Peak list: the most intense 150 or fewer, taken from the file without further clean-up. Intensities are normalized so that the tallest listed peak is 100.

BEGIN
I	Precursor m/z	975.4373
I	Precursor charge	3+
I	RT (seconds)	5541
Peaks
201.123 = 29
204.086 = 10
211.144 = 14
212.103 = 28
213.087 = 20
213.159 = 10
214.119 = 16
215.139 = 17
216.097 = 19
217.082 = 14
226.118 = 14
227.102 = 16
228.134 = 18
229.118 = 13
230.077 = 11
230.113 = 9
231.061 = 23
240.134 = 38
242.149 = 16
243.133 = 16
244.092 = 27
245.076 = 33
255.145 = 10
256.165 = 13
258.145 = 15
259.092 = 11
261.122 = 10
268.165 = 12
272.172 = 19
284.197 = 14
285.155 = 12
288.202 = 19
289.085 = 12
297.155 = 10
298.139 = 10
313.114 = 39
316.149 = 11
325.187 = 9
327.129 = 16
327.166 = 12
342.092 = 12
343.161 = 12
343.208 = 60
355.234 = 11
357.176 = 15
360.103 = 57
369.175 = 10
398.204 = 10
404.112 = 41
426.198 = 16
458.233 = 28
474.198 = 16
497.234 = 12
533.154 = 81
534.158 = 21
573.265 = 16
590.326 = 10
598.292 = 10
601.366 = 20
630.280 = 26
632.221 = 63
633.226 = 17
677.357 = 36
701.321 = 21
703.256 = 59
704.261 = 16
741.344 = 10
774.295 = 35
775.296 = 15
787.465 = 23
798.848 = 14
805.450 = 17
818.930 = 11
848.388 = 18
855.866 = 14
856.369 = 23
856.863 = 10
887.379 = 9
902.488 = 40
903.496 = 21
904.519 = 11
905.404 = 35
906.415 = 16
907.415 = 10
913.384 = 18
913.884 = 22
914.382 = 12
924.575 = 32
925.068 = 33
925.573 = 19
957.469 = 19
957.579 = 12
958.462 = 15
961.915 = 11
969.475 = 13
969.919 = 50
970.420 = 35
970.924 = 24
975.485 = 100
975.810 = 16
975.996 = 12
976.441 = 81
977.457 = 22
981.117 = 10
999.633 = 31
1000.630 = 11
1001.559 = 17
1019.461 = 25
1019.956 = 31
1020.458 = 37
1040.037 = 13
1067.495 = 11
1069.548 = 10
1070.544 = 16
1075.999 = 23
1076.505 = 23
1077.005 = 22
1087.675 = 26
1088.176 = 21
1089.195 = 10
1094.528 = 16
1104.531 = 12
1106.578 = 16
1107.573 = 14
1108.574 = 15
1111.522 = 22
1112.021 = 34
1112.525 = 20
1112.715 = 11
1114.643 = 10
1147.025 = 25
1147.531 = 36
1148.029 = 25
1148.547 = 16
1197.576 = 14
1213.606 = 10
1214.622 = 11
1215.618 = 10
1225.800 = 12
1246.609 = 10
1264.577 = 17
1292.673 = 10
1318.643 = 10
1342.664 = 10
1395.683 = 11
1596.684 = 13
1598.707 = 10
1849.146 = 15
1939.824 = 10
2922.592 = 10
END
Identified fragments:
272.172 y2
343.208 y3
458.233 y4
573.265 y5
630.280 y6
701.321 y7
848.388 y8
905.404 y9
1104.531 y11
1264.577 y12
1596.684 y16
798.848 y16^2
855.866 y17^2
913.384 y18^2
969.919 y19^2
1019.461 y20^2
1075.999 y21^2
1111.522 y22^2
1147.025 y23^2
289.085 b2
404.112 b3
533.154 b4
632.221 b5
703.256 b6
774.295 b7
887.379 b8
255.145 y2-NH3
1067.495 y21-NH3^2
242.149 internal-VAA
244.092 internal-AGD
256.165 internal-AAL
284.197 internal-ALV
342.092 internal-DDE-H2O
343.161 internal-IDN
355.234 internal-VAAL
360.103 internal-DDE
534.158 b4+i
633.226 b5+i
704.261 b6+i
775.296 b7+i
856.369 y17^2+i
856.863 y17^2+2i
906.415 y9+i
907.415 y9+2i
913.884 y18^2+i
914.382 y18^2+2i
970.420 y19^2+i
970.924 y19^2+2i
1019.956 y20^2+i
1020.458 y20^2+2i
1076.505 y21^2+i
1077.005 y21^2+2i
1112.021 y22^2+i
1112.525 y22^2+2i
1147.531 y23^2+i
1148.029 y23^2+2i
Putative peptide: [Acetyl]-MDDEVAALVIDNGSGMC[Carbamidomethyl]KAGFAGDDAPR
Match confidence: 0.99
Modified residues: acetylation on the N-terminus and carbamidomethylation on C17
Monoisotopic mass: 2923.2786 Da
Error: +3.9 ppm
Cleavages seen: 21 of 27
From protein: Beta actin (A4D0I0)
Precursor neutral mass: 2923.290 Da
Stretches of unproven order: M1-D2, G13-M16, K18-A19, P27-R28

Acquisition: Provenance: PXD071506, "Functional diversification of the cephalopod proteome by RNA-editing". Species in the dataset: Homo sapiens and Doryteuthis pealeii. Proteolysis: trypsin. Peptides were fragmented with HCD and the spectra were recorded on Orbitrap Exploris 480.